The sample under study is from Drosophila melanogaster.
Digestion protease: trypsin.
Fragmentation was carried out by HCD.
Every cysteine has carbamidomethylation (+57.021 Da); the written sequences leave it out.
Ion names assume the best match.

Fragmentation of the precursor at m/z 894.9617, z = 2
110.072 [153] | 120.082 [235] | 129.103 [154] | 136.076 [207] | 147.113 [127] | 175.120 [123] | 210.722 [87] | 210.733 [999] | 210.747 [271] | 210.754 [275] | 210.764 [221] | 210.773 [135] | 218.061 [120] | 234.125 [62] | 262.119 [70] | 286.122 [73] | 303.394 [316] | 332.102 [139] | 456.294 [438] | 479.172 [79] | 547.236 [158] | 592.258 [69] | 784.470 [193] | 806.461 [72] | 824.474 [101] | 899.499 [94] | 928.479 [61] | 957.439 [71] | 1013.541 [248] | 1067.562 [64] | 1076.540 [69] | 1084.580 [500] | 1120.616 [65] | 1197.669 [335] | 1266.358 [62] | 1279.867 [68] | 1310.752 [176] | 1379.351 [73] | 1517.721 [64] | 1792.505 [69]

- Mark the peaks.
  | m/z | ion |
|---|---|
| 120.082 | imm F |
| 175.120 | y1 |
| 218.061 | b2 |
| 234.125 | internal-NF-CO |
| 262.119 | internal-NF |
| 332.102 | b3 |
| 456.294 | y4 |
| 479.172 | b4 |
| 592.258 | b5 |
| 784.470 | y7 |
| 899.499 | y8 |
| 1013.541 | y9 |
| 1067.562 | y10-NH3 |
| 1084.580 | y10 |
| 1197.669 | y11 |
| 1310.752 | y12 |

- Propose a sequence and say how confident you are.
  GCNFLLANDTNIPLAR - secure, 99%

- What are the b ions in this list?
  b2, b3, b4 and b5.

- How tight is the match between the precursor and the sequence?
  Taking 894.9567 as the calculated m/z, the error equals +5.6 ppm.